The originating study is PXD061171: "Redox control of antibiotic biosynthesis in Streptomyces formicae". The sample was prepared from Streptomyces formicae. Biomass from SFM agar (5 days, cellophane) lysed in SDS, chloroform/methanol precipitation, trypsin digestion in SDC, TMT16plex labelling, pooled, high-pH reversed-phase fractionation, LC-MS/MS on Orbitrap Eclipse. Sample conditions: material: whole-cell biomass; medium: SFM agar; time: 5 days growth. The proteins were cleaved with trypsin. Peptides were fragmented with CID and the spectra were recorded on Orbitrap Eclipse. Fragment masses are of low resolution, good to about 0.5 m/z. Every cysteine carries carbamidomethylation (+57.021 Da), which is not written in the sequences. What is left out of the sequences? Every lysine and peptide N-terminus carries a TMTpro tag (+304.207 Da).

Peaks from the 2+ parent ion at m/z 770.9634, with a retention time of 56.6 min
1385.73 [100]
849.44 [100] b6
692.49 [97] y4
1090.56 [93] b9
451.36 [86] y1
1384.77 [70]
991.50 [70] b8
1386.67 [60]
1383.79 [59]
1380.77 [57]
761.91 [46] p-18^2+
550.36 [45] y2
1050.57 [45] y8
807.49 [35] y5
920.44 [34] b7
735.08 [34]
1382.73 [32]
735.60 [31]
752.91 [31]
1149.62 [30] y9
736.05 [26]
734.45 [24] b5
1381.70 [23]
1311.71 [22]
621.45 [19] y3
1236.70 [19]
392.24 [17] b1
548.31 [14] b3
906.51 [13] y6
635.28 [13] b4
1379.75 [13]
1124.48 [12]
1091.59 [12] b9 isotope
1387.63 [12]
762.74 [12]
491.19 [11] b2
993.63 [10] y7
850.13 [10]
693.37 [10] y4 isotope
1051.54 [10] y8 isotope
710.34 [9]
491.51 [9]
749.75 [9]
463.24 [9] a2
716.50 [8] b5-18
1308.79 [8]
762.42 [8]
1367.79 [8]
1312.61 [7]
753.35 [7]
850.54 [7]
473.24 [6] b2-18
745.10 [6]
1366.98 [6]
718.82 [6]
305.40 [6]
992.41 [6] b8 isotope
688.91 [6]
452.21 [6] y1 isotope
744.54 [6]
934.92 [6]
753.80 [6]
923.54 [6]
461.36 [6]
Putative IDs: {"SVGSVDAAVK": 0.99}
Modifications: only the fixed ones | Error: +0.3 ppm | Backbone bonds with an ion: 9 of 9 | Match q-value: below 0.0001 | Source protein: Short-chain dehydrogenase/reductase SDR (KY5_0928c, A0A291Q377) | Position in protein: 40-49 | Stretches of unproven order: none